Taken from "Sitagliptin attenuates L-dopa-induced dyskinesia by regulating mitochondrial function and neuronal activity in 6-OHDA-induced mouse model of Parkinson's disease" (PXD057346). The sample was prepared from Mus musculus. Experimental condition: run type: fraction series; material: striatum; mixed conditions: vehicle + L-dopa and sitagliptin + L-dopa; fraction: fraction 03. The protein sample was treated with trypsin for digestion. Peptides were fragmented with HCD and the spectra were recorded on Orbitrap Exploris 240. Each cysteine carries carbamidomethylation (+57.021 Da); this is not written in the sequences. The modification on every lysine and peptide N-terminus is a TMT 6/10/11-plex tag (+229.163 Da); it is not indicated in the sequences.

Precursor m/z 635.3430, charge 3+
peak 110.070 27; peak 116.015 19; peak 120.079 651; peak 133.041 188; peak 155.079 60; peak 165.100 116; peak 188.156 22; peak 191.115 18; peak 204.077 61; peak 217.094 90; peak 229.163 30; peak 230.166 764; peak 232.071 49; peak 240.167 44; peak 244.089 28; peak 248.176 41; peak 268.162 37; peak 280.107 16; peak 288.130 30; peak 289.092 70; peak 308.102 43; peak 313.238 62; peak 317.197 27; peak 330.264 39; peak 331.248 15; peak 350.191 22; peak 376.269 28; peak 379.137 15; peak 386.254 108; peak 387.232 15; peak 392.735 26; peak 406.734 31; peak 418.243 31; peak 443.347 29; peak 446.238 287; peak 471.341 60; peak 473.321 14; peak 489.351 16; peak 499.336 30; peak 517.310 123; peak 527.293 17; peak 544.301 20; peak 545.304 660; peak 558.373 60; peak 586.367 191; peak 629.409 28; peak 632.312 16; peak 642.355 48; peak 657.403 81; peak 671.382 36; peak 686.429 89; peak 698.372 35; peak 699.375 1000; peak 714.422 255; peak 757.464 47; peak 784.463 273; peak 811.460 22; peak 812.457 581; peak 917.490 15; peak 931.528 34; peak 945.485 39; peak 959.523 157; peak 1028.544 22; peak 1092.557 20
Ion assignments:
120.079: imm F
133.041: imm C(cam)
155.079: internal PG
204.077: internal CA-CO
230.166: tag ion
232.071: internal CA
268.162: internal PGI
280.107: internal FC-CO
289.092: internal CAG
308.102: internal FC
317.197: b1
376.269: y1
379.137: internal FCA
418.243: a2
446.238: b2
471.341: y2-H2O
489.351: y2
517.310: a3
527.293: b3-H2O
545.304: b3
586.367: y3
642.355: b4
657.403: y4
671.382: a5
699.375: b5
714.422: y5
784.463: a6
812.457: b6
931.528: a7
945.485: y7
959.523: b7
1092.557: y8
Potential peptides:
  SEVPGIFCAGAD[Dehydrated]LK 0.90
PTMs: dehydration on D12 | Precursor error: -10.9 ppm | Matched intensity: 83% | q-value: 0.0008 | Source protein: Methylglutaconyl-CoA hydratase, mitochondrial (Auh, Q9JLZ3) | Residues: 106-119 | Observed mass: 1903.007 Da | Order not shown by the fragments: C8-A9